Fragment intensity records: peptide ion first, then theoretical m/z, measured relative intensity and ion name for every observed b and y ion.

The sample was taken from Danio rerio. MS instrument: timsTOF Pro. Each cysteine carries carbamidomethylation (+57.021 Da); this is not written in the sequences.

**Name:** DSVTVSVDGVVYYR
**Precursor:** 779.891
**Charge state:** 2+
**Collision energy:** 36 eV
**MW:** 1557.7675
|Mass|abundance|assignment|
|:---|:---|:---|
|302.135|64|b3|
|338.182|17|y2|
|403.182|36|b4|
|501.246|61|y3|
|502.251|100|b5|
|589.283|46|b6|
|600.314|36|y4|
|688.351|43|b7|
|699.382|13|y5|
|756.404|51|y6|
|803.378|16|b8|
|860.400|31|b9|
|871.431|66|y7|
|959.468|64|b10|
|970.499|56|y8|
|1057.531|54|y9|
|1058.536|27|b11|
|1156.600|31|y10|
|1257.647|29|y11|
//

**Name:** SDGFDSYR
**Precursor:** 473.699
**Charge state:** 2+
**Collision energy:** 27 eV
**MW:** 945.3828
|Mass|abundance|assignment|
|:---|:---|:---|
|203.066|15|b2|
|260.088|22|b3|
|338.182|3|y2|
|407.156|6|b4|
|425.214|44|y3|
|522.183|6|b5|
|540.241|100|y4|
|687.310|18|y5|
|744.331|45|y6|
|859.358|12|y7|
//

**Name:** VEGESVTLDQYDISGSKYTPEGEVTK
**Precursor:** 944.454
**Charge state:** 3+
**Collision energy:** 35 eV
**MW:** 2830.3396
|Mass|abundance|assignment|
|:---|:---|:---|
|229.118|96|b2|
|286.140|38|b3|
|415.182|38|b4|
|502.214|58|b5|
|533.293|18|y5|
|601.283|98|b6|
|648.328|85|y12²⁺|
|691.844|82|y13²⁺|
|702.330|85|b7|
|759.388|93|y7|
|805.899|18|y15²⁺|
|815.415|35|b8|
|887.431|38|y16²⁺|
|930.441|100|b9|
|986.463|84|b18²⁺|
|1008.973|67|y18²⁺|
|1023.499|85|y9|
|1065.516|71|y19²⁺|
|1116.039|53|y20²⁺|
|1165.573|85|y21²⁺|
|1302.122|85|y24²⁺|
|1343.124|69|b25²⁺|
|1366.643|44|y25²⁺|
//